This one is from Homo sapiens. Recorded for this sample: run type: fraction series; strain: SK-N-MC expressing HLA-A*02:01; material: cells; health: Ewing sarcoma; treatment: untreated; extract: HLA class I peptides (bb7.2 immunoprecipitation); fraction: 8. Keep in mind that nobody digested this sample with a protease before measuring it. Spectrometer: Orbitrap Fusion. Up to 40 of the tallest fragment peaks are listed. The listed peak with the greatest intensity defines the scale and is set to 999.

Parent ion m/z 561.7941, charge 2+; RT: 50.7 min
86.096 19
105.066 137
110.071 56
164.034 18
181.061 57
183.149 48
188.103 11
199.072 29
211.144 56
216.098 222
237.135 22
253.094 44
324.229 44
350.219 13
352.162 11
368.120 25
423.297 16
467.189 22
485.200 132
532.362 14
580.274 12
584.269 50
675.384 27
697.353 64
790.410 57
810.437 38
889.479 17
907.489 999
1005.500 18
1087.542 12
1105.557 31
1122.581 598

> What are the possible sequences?
SQPLLVHDDV 99%

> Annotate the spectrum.
907.49 -> y8, 1122.58 -> parent, 216.10 -> b2, 485.20 -> y4, 697.35 -> y6, 110.07 -> imm. H, 211.14 -> int PL, 584.27 -> y5, 183.15 -> int PL-CO, 324.23 -> int PLL, 253.09 -> int HD, 810.44 -> y7, 199.07 -> b2-NH3, 675.38 -> int PLLVHD, 368.12 -> int HDD, 237.14 -> int VH, 467.19 -> y4-H2O, 86.10 -> imm. L/I, 1005.50 -> b9, 889.48 -> y8-H2O, 423.30 -> int PLLV, 350.22 -> int LVH, 352.16 -> int VHD, 188.10 -> a2

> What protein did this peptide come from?
Mast/stem cell growth factor receptor Kit (KIT, P10721), residues 967 to 976.

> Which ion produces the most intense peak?
What appears at m/z 907.489 is y8, namely the last 8 residues (PLLVHDDV), charge 1+.

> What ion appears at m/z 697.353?
Identity of m/z 697.353: y6 - the last 6 residues (LVHDDV), charge 1+.

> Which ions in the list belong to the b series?
b2 and b9.